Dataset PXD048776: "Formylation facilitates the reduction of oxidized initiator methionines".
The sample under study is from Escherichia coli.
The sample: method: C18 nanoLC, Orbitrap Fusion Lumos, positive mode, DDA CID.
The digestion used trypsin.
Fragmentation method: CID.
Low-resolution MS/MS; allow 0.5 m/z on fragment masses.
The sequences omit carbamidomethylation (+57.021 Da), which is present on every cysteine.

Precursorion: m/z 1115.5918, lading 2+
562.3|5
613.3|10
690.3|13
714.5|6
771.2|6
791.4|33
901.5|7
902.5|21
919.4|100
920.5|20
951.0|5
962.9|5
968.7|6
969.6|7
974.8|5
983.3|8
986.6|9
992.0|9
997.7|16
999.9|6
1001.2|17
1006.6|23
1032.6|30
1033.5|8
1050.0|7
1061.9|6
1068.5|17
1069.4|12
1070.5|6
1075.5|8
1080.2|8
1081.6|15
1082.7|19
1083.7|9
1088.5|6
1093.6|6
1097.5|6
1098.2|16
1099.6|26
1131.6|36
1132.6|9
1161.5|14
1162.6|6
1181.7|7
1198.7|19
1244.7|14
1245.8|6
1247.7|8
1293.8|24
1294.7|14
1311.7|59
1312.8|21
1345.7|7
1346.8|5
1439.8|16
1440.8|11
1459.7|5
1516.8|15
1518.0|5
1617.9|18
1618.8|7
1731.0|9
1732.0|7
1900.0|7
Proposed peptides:
1. M(+15.99)APALLTGNTIVIKPSEFTPN (confidence 99%)
Modified residues: oxidation on M1 | Elemental formula: C100H164N24O31S | Calculated mass: 2229.1715 Da | Mass error: -1.1 ppm | Neutral mass: 2229.169 Da
Peak annotations: 791.4 (y7); 919.4 (y8); 1032.6 (y9); 1131.6 (y10); 1244.7 (y11); 1345.7 (y12); 1459.7 (y13); 1516.8 (y14); 1617.9 (y15); 1731.0 (y16); 1006.6 (y19++); 613.3 (b6); 714.5 (b7); 986.6 (b10); 1099.6 (b11); 1198.7 (b12); 1311.7 (b13); 1439.8 (b14); 1900.0 (b18); 1001.2 (b19++); 901.5 (y8-H2O); 902.5 (y8-NH3); 997.7 (y19-H2O++); 969.6 (b10-NH3); 1081.6 (b11-H2O); 1181.7 (b12-NH3); 1293.8 (b13-H2O); 920.5 (y8 iso1); 1033.5 (y9 iso1); 1132.6 (y10 iso1); 1245.8 (y11 iso1); 1312.8 (b13 iso1); 1346.8 (y12 iso1); 1440.8 (b14 iso1); 1518.0 (y14 iso1); 1618.8 (y15 iso1); 1732.0 (y16 iso1)